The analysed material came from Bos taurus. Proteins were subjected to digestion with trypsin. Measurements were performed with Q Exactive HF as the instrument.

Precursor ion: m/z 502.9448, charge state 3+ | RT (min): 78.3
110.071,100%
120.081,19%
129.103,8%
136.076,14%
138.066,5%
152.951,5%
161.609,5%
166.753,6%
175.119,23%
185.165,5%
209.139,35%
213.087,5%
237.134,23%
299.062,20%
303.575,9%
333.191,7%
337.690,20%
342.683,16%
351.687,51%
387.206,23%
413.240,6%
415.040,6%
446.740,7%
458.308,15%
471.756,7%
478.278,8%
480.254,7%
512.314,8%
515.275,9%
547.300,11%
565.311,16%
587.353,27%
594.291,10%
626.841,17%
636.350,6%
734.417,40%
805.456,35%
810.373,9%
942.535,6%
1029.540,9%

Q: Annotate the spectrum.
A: immonium H = 110.07, immonium F = 120.08, y1 = 175.12, a2 = 209.14, b2 = 237.13, b6-H2O 2+ = 342.68, b6 2+ = 351.69, b7 2+ = 387.21, EALV internal = 413.24, y4 = 458.31, y8 2+ = 471.76, b4 = 478.28, y9 2+ = 515.28, b5-H2O = 547.30, b5 = 565.31, y5 = 587.35, y11-H2O 2+ = 626.84, y6 = 734.42, y7 = 805.46, y9 = 1029.54

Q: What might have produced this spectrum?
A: HVQLSHAFEALVR (confidence 99%)

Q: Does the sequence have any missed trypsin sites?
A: No missed cleavages.

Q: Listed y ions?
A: y1, y4, y5, y6, y7, y8 and y9.

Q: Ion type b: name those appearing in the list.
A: b2, b4, b5, b6 and b7.

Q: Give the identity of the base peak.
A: m/z 110.071 is assigned as immonium H, that is, the immonium ion of histidine.